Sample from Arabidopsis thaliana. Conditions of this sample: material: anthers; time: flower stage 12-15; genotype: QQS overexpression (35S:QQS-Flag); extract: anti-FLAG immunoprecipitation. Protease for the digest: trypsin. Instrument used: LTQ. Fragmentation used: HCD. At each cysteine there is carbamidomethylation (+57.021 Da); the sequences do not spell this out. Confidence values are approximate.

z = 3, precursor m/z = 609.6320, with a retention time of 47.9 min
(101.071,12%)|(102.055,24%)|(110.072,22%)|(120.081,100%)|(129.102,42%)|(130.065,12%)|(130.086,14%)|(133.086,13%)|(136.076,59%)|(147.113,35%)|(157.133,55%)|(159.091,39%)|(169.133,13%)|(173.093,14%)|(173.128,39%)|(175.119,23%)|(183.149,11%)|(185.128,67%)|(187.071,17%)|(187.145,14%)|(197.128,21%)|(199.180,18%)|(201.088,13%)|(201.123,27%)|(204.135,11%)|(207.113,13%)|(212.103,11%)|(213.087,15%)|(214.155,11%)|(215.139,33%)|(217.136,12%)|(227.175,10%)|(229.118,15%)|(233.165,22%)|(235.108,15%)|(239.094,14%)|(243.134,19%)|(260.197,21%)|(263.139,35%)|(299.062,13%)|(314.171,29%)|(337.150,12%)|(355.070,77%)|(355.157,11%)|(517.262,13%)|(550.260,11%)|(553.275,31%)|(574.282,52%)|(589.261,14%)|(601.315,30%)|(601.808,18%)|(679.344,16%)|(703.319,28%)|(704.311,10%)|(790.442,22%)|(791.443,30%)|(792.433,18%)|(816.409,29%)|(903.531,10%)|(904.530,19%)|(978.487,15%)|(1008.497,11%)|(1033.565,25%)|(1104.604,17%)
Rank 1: EAATYAFGSILEGPSADK
Estimated probability: 0.90
Precursor error: +0.4 ppm
Intensity explained: 31%
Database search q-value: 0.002
Order not shown by the fragments: E1-A2, A3-I10, P14-D17
Fragment matches: 102.06 a1, 120.08 immonium F, 129.10 y1-18, 130.09 y1-17, 136.08 immonium Y, 147.11 y1, 173.09 a2, 201.09 b2, 355.16 b4-18, 517.26 y5, 574.28 y6, 589.26 b6-18, 601.81 y12-18^2, 703.32 y7, 816.41 y8